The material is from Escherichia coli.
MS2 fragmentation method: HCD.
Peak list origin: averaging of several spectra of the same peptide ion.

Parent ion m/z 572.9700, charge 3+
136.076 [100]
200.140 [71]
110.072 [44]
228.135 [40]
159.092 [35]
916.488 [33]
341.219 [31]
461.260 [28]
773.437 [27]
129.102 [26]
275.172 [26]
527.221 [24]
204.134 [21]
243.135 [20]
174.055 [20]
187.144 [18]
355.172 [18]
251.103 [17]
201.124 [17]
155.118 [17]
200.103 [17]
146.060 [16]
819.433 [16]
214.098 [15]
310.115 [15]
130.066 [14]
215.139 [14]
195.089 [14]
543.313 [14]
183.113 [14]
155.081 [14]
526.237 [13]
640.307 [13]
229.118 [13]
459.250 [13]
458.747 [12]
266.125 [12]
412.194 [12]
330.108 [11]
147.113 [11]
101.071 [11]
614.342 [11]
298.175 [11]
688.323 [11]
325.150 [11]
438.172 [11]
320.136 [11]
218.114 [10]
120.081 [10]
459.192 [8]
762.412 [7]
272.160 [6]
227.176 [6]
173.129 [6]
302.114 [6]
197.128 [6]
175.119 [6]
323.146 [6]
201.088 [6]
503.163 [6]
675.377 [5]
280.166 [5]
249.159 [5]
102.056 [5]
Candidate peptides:
1) NLIEW[Dioxidation]LPGSTIWAGK, 0.99
Modifications: dioxidation on W5 | Monoisotopic mass: 1715.8883 Da | Share of listed intensity explained: 33% | Protein's organism: Escherichia coli | Order not fixed by the main ion series: N1-L2, E4-W5, T10-W12
What each peak is:
* 102.056 = immonium E
* 129.102 = y1-H2O
* 147.113 = y1
* 159.092 = immonium W
* 200.140 = a2
* 204.134 = y2
* 228.135 = b2
* 275.172 = y3
* 341.219 = b3
* 458.747 = y9++
* 459.250 = y9++ isotope
* 675.377 = y6
* 688.323 = b5
* 762.412 = y7
* 819.433 = y8
* 916.488 = y9